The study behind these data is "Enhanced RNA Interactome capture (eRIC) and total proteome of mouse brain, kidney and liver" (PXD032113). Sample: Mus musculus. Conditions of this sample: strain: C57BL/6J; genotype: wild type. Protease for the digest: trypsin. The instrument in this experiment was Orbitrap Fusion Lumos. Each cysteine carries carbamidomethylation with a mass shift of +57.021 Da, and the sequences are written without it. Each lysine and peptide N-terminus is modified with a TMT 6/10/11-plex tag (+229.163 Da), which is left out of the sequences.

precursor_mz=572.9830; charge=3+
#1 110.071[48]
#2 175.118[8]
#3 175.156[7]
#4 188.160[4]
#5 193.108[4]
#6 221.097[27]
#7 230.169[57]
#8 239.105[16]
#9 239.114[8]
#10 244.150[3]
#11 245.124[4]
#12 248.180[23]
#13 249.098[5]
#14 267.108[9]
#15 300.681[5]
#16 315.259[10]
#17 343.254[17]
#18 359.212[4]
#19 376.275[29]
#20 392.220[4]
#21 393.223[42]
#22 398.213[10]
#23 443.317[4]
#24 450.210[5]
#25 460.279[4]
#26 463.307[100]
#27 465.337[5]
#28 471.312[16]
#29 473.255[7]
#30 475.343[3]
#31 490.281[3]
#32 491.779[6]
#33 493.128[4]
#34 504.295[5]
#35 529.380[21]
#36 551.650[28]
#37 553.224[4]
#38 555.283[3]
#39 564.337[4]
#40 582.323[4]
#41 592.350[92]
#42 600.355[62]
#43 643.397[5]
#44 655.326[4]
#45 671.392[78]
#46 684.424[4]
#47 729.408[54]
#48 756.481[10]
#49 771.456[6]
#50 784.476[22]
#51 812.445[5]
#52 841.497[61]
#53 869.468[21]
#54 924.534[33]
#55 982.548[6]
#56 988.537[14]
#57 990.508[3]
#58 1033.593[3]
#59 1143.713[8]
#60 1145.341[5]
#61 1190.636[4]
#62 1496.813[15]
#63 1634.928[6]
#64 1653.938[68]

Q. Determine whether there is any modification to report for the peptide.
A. Yes. Mods: oxidation on M7.

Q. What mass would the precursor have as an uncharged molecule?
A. The calculation (m/z − 1.00728) × 3 returns 1715.927 Da.

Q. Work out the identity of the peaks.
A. 376.275 y1 +K, 463.307 y2 +S, 592.350 y3 +E, 729.408 y4 +H, 343.254 b1 +L, 471.312 b2 +Q, 600.355 b3 +E, 671.392 b4 +A, 784.476 b5 +L, 841.497 b6 +G, 988.537 b7 +M(ox), 812.445 y5-CH4SO, 869.468 y6-CH4SO, 982.548 y7-CH4SO, 924.534 b7-CH4SO, 1190.636 b9-CH4SO, 315.259 a1, 443.317 a2, 643.397 a4, 756.481 a5, 551.650 parent-CH4SO+++, 239.114 int. HE-CO, 249.098 int. HE-H2O, 267.108 int. HE, 110.071 imm. H, 230.169 cleaved tag

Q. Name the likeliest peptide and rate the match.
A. LQEALGM(ox)HESK
P(correct): 99%
Next best: n/a

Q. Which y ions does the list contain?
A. y1, y2, y3 and y4.

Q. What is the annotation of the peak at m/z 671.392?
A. The ion b4 gives the peak at m/z 671.392; it corresponds to the first 4 residues (LQEA), charge 1+.

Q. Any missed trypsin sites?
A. Zero.

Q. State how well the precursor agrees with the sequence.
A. Calculation gives m/z 572.9833, hence an error of -0.6 ppm.